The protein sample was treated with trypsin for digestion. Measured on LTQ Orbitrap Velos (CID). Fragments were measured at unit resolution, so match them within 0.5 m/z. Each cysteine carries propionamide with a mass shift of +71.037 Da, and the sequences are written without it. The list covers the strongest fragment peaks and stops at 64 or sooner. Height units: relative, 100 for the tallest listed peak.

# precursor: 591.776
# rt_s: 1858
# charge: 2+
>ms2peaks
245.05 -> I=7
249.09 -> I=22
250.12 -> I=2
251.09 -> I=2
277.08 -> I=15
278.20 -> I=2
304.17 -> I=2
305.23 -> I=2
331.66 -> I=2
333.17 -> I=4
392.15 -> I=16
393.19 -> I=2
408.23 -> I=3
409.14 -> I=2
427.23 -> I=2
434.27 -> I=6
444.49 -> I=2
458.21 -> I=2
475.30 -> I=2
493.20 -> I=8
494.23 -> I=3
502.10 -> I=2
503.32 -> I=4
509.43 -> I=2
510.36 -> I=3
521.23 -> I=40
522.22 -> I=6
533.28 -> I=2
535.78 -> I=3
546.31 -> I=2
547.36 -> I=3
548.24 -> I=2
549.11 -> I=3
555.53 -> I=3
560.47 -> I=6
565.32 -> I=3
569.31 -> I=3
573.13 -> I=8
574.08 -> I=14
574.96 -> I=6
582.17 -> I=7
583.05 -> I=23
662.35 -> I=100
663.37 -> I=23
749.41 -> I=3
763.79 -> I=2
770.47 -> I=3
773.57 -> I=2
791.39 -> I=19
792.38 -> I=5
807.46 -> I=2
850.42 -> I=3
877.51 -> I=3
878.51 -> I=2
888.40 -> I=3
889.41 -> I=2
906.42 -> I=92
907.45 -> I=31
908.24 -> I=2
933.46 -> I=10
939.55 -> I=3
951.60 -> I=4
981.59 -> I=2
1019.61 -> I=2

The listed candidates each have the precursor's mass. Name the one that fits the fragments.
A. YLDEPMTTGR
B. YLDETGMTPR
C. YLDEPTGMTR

YLDEPMTTGR, candidate A. Series b and y, matched ions: 15 for A, 9 for B and 11 for C.

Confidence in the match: very strong, 99%
Interpreted peaks: a2 at 249.09, b2 at 277.08, y6++ at 331.66, y3 at 333.17, b3 at 392.15, b3 isotope at 393.19, y4 at 434.27, a4 at 493.20, b4-H2O at 503.32, b4 at 521.23, b4 isotope at 522.22, y5-H2O at 547.36, y5 at 565.32, prec-H2O++ at 583.05, y6 at 662.35, y6 isotope at 663.37, b6 at 749.41, y7 at 791.39, y7 isotope at 792.38, b7 at 850.42, y8-H2O at 888.40, y8 at 906.42, y8 isotope at 907.45, b8-H2O at 933.46